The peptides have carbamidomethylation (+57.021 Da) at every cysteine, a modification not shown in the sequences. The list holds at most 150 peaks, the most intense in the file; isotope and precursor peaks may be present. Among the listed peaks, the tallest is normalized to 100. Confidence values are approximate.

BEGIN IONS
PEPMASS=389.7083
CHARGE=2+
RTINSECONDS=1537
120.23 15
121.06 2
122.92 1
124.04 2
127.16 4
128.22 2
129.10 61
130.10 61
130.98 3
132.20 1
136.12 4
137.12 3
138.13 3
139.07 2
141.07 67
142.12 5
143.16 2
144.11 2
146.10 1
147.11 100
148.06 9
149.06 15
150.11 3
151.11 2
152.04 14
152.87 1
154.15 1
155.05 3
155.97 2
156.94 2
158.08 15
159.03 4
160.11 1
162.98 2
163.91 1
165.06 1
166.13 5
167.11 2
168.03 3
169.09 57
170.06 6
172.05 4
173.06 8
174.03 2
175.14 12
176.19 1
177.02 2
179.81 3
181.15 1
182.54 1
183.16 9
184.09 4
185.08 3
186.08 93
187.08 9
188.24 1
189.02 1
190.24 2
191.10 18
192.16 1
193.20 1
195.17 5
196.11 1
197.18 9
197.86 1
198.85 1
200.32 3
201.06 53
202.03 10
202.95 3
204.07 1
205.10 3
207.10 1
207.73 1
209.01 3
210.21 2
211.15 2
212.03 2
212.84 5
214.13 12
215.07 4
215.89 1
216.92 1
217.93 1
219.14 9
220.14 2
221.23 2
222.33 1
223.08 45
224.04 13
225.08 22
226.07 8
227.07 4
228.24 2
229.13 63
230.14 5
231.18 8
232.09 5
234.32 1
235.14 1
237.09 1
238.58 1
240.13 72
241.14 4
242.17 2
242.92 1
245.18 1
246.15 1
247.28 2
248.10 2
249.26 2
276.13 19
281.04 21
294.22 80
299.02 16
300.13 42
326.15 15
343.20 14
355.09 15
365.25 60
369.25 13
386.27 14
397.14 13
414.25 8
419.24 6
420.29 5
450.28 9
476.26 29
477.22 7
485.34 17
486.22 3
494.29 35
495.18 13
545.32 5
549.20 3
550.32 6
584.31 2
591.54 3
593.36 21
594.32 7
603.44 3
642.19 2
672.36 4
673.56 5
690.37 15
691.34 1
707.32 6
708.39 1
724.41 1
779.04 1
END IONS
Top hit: ANVEAFK
Est. probability: 99%
Mods: none | Chemical formula: C35H55N9O11 | Precursor error: -0.1 ppm | Taxon: Mycolicibacterium smegmatis | Measured neutral mass: 777.402 Da
Fragment matches: immonium F at 120.23, y1-H2O at 129.10, y1 at 147.11, a2 at 158.08, b2-H2O at 168.03, b2-NH3 at 169.09, b2 at 186.08, y2-H2O at 276.13, y2 at 294.22, y3 at 365.25, a4 at 386.27, b4-NH3 at 397.14, b4 at 414.25, y4-H2O at 476.26, b5 at 485.34, b5 M+1 at 486.22, y4 at 494.29, y4 M+1 at 495.18, y5 at 593.36, y5 M+1 at 594.32, y6-NH3 at 690.37, y6-NH3 M+1 at 691.34, y6 at 707.32, y6 M+1 at 708.39

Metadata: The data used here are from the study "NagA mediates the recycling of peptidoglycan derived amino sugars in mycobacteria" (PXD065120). Biological source: Mycolicibacterium smegmatis. The sample: material: whole cells; medium: Middlebrook 7H9; time: mid-exponential phase (OD600 0.8); genotype: nagA deletion mutant. Protease: trypsin. Analysis was carried out on Orbitrap Fusion. Fragment m/z values are accurate only to about 0.5.